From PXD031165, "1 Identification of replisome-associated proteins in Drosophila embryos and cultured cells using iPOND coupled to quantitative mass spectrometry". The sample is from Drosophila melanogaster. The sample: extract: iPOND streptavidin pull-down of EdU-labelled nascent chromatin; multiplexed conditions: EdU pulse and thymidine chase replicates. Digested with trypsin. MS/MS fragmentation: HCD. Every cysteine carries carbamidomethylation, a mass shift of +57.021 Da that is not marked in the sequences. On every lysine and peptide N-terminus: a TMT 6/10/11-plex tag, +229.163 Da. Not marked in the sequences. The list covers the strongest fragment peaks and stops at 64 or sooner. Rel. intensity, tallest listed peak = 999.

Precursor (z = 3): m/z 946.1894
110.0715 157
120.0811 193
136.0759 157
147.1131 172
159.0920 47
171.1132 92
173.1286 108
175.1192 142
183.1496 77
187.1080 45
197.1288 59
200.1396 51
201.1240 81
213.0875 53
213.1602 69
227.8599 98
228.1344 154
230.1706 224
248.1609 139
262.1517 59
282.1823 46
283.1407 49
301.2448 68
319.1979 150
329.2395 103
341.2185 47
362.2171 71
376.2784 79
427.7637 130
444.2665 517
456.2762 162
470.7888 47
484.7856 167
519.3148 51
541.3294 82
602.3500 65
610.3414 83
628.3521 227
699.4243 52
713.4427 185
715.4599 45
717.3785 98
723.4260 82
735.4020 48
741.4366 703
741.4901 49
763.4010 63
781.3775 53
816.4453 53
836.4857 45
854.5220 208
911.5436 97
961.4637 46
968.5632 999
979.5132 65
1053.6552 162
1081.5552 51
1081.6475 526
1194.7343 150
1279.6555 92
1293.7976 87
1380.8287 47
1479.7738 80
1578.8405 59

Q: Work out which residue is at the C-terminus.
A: Alanine, i.e. A.

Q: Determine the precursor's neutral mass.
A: A neutral mass of 2835.546 Da follows from (m/z − 1.00728) × 3.

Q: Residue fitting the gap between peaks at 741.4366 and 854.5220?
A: The residue matching the gap of 113.0854 is leucine or isoleucine (L/I), residue mass 113.0841.

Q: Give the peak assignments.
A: 136.0759 (Y immonium), 171.1132 (int. IG), 173.1286 (int. SI-CO), 187.1080 (int. VS), 201.1240 (int. SI), 213.0875 (int. DP), 213.1602 (int. IV), 228.1344 (int. IGG), 230.1706 (whole tag), 301.2448 (a1), 329.2395 (b1), 341.2185 (int. IIGG), 444.2665 (b2), 610.3414 (b4-H2O), 628.3521 (b4), 713.4427 (a5), 723.4260 (b5-H2O), 741.4366 (b5), 763.4010 (y12-H2O++), 854.5220 (b6), 911.5436 (b7), 968.5632 (b8), 1053.6552 (a9), 1081.6475 (b9), 1194.7343 (b10), 1293.7976 (b11), 1380.8287 (b12)

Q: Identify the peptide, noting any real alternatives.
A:
- VDPSIIGGLIVSIGDKYVDM[+15.9949]SIA - good

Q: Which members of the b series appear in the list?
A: b1, b2, b4, b5, b6, b7, b8, b9, b10, b11 and b12.

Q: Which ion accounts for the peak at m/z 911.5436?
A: Ion: b7. m/z: 911.5436. Corresponds to the first 7 residues (VDPSIIG), charge 1+.

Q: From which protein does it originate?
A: ATP synthase subunit O, mitochondrial (ATPsynO, Q24439), residues 173 to 195 (other genes whose proteins hold it: 1).

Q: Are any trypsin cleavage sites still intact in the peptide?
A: 1, C-terminal to K16.